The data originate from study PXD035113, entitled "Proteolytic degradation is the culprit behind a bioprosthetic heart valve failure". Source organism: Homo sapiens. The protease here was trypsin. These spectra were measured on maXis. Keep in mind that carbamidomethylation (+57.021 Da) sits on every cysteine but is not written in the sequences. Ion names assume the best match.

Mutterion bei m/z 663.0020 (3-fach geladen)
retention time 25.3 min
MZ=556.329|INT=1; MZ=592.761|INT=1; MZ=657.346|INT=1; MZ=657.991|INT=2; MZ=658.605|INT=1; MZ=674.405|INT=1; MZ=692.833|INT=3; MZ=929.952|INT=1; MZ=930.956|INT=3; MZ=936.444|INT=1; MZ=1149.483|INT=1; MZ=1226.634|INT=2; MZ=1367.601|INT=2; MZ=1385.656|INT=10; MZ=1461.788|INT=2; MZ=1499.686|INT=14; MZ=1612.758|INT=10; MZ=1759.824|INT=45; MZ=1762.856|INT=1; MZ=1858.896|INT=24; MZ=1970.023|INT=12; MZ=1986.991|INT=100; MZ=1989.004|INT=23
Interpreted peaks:
ion	m/z
y5	674.405
y10++	692.833
y11	1499.686
y12	1612.758
y13	1759.824
y14	1858.896
y14++	929.952
y4-NH3	556.329
y10-NH3	1367.601
parent	1986.991
Call: KVFLDCCNYITELRR
Probability correct: 90%
Molecular formula: C86H139N25O25S2; Calculated mass: 1985.9815 Da; Precursor mass error: +1.3 ppm; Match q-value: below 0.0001; Protein: Complement C3 (C3, P01024); Protein's organism: Homo sapiens; Measured neutral mass: 1985.984 Da; Residues whose order the peaks leave open: C6-I10, T11-R15